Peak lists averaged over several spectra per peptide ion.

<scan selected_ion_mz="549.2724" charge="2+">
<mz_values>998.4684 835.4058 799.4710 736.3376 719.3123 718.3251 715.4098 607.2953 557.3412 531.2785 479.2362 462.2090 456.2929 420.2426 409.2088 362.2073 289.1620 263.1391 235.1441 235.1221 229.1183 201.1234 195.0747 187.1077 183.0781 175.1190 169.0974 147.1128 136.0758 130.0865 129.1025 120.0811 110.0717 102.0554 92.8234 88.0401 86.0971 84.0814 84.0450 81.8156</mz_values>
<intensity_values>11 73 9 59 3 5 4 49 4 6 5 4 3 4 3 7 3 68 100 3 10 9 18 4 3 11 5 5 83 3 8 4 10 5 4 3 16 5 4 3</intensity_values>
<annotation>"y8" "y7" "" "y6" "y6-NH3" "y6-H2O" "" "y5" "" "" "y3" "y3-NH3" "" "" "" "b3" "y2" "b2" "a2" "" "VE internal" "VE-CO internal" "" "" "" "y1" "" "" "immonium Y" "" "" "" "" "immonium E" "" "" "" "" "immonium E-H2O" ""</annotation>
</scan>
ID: VYVEGAW[Trp->Kynurenin]NR
ID confidence: confident
Formula: C49H72N14O15
Matched intensity: 80%
Bonds covered: 7 of 8
From protein: Protease 7 (ompT, P09169)
Position in protein: 267-275
Organism: Escherichia coli

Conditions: organism=Escherichia coli. Fragmentation | HCD.